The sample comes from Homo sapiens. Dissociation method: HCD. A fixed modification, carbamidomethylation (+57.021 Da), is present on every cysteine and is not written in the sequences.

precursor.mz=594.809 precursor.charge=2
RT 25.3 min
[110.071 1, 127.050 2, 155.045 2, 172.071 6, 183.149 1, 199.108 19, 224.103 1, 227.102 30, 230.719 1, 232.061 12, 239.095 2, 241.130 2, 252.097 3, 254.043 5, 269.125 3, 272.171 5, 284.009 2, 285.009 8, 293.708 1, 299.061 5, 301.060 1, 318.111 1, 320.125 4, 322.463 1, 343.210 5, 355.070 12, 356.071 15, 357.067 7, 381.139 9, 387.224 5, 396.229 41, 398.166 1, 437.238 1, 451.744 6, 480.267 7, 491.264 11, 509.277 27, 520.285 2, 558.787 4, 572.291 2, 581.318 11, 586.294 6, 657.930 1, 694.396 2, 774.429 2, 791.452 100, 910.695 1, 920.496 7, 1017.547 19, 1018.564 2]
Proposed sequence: GNPEPLTHAPR (near certain)
Mods: none; Elemental formula: C51H81N17O16; Matched intensity: 76%; Source protein: Zinc finger protein-like 1 (ZFPL1, O95159); Protein's organism: Homo sapiens; Measured neutral mass: 1187.603 Da; Order taken from the database: G1-N2, P10-R11
Matched peaks:
H immonium	110.07
b2-NH3	155.05
b2	172.07
int PE-CO	199.11
int PE	227.10
a3	241.13
b3-NH3	252.10
b3	269.13
y2	272.17
y3	343.21
b4-NH3	381.14
y7-H2O(2+)	387.22
y7(2+)	396.23
b4	398.17
int PEPL	437.24
y8-H2O(2+)	451.74
y4	480.27
y9(2+)	509.28
int PLTHA	520.29
y5	581.32
precursor-NH3(2+)	586.29
y6	694.40
y7-NH3	774.43
y7	791.45
y8	920.50
y9	1017.55